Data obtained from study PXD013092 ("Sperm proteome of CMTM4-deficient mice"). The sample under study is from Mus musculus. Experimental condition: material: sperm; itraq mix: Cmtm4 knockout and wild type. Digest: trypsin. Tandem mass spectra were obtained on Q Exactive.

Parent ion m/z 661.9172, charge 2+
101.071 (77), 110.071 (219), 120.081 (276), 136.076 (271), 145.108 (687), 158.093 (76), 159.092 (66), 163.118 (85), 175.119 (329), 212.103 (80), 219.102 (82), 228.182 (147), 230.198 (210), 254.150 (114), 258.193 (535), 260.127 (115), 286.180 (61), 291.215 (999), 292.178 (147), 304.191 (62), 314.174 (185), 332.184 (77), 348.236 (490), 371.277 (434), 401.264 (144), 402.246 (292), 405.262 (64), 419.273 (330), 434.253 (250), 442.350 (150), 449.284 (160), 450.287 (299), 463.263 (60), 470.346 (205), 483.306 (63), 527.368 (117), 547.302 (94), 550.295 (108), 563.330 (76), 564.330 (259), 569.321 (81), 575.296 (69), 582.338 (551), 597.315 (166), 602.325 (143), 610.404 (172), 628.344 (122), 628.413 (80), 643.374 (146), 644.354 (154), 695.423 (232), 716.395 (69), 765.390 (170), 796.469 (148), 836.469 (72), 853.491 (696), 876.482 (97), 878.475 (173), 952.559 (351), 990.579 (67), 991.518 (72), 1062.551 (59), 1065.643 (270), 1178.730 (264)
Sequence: (itraq4)-LLVGTLYQK(itraq4) [firm]
PTMs: an iTRAQ 4-plex tag on the N-terminus and an iTRAQ 4-plex tag on K9
Formula: C57[13C]6H107N13[15N]2O15
Monoisotopic mass: 1321.8213 Da
Source protein: Serum paraoxonase/arylesterase 2 (Pon2, Q62086)
Protein's organism: Mus musculus
Measured neutral mass: 1321.820 Da
Stretches of unproven order: none
Annotation:
  101.071 immonium Q
  136.076 immonium Y
  145.108 whole tag
  230.198 a1+
  258.193 b1+
  291.215 y1+
  371.277 b2+
  401.264 y2-H2O+
  402.246 y2-NH3+
  419.273 y2+
  442.350 a3+
  470.346 b3+
  527.368 b4+
  564.330 y3-H2O+
  582.338 y3+
  610.404 b5-H2O+
  628.413 b5+
  695.423 y4+
  796.469 y5+
  836.469 y6-NH3+
  853.491 y6+
  952.559 y7+
  1065.643 y8+